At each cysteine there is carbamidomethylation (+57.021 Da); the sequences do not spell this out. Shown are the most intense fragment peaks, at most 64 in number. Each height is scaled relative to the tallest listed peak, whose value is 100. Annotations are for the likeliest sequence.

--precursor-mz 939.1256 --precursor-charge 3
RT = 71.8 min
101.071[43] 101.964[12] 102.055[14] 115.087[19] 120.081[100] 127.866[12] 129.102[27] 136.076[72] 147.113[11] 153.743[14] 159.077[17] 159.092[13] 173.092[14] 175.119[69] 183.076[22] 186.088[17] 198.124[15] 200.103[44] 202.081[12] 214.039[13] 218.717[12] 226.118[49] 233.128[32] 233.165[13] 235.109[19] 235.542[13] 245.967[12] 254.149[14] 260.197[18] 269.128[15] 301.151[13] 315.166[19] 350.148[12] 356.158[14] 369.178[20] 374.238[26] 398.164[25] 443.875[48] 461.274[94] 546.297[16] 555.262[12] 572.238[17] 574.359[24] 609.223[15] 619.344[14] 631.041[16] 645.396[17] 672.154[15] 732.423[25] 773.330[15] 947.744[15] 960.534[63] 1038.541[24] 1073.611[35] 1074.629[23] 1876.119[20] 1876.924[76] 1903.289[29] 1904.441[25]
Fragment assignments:
147.113: y1
260.197: y2
374.238: y3
461.274: y4
574.359: y5
645.396: y6
732.423: y7
960.534: y9
1073.611: y10
200.103: b2
301.151: b3
129.102: y1-18
183.076: b2-17
555.262: b6-18
315.166: int. LSN
398.164: int. PQGD
101.071: Imm-Q
120.081: Imm-F
136.076: Imm-Y
Ranking: {"AQTGQSFSYPQGDNNFIDLSALSNLK": 0.90}
PTMs: none
Error: +3.2 ppm
Explained intensity: 45%
Bonds covered: 11 of 25
From protein: Uncharacterized protein (HMPREF9195_00888, A0AA87NR89)
Neutral mass: 2814.355 Da
Order not shown by the fragments: A1-Q2, G4-F16, D18-L19

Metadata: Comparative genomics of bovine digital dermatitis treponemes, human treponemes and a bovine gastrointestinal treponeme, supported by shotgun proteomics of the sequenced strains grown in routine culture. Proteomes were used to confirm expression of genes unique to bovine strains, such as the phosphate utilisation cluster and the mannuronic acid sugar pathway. Sample details: material: cell pellet. The proteins had been digested by trypsin. The spectra were recorded on Q Exactive.